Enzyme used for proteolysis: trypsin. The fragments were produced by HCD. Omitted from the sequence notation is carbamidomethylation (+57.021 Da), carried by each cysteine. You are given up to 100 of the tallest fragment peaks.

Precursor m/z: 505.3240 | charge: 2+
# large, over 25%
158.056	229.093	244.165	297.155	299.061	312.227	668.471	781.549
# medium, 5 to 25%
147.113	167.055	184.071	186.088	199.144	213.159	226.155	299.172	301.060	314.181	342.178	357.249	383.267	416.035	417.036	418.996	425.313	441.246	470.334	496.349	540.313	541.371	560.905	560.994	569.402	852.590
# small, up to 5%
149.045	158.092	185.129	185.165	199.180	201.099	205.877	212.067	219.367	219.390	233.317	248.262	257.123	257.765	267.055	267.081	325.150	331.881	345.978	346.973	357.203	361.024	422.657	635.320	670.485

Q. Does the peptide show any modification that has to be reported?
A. Yes, specifically carbamylation on the N-terminus.

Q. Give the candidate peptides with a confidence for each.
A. (carb)-NAIVVLIPK
Match confidence: 99%

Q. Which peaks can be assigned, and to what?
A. y1 147.113, b1 158.056, int(AI) 185.129, int(IV-CO) 185.165, int(VV) 199.144, a2 201.099, b2-NH3 212.067, int(IV) 213.159, y2-H2O 226.155, b2 229.093, y2 244.165, int(IVV) 312.227, a3 314.181, b3-NH3 325.150, b3 342.178, y3 357.249, int(AIVV) 383.267, int(IVVL) 425.313, b4 441.246, y4 470.334, b5 540.313, y5 569.402, y6 668.471, y7 781.549, y8 852.590

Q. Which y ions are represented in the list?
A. y1, y2, y3, y4, y5, y6, y7 and y8.

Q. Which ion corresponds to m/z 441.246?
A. That peak, m/z 441.246, is b4: the first 4 residues (NAIV), charge 1+.

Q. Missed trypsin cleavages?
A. It has none.